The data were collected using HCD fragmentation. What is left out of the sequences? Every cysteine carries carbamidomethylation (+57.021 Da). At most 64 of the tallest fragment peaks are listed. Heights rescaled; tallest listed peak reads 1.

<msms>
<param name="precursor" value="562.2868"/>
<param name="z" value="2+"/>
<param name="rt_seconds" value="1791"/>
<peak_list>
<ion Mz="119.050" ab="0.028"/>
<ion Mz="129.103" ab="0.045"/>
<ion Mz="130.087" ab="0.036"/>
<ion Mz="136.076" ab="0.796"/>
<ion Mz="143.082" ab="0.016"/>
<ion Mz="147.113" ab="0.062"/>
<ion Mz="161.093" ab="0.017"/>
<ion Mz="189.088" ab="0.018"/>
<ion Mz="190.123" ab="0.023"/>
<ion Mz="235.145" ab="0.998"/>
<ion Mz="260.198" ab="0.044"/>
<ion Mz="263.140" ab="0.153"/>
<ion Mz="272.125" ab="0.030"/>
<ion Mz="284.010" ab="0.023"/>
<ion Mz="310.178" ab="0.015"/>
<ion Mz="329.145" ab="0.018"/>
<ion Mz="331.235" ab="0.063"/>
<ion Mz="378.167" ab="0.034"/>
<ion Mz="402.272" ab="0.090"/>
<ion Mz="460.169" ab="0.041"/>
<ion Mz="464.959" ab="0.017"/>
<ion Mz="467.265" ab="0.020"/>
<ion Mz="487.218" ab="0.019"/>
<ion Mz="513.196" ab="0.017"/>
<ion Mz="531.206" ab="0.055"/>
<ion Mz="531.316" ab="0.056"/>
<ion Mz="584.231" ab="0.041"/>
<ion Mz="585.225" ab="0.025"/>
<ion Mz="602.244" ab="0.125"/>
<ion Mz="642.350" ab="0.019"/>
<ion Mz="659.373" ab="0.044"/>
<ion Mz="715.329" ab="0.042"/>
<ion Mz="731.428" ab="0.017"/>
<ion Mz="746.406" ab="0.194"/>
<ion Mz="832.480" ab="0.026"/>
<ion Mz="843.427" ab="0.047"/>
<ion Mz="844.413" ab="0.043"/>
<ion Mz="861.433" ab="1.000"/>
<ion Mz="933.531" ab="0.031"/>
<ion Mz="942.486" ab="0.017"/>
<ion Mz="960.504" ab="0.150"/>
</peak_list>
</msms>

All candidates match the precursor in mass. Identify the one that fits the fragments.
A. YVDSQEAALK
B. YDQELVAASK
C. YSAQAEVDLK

A: YVDSQEAALK. b and y ions matched in the spectrum: 11 for A, 2 for B and 3 for C.

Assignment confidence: firm
Fragment assignments:
y1 147.11
y2 260.20
y3 331.24
y4 402.27
y5 531.32
y6 659.37
y7 746.41
y8 861.43
y9 960.50
b2 263.14
b3 378.17
y1-H2O 129.10
y1-NH3 130.09
y6-NH3 642.35
y8-H2O 843.43
y8-NH3 844.41
y9-H2O 942.49
a2 235.15
int. AA 143.08
int. EAA 272.13
int. QEA 329.15
int. DSQE 460.17
Y immonium 136.08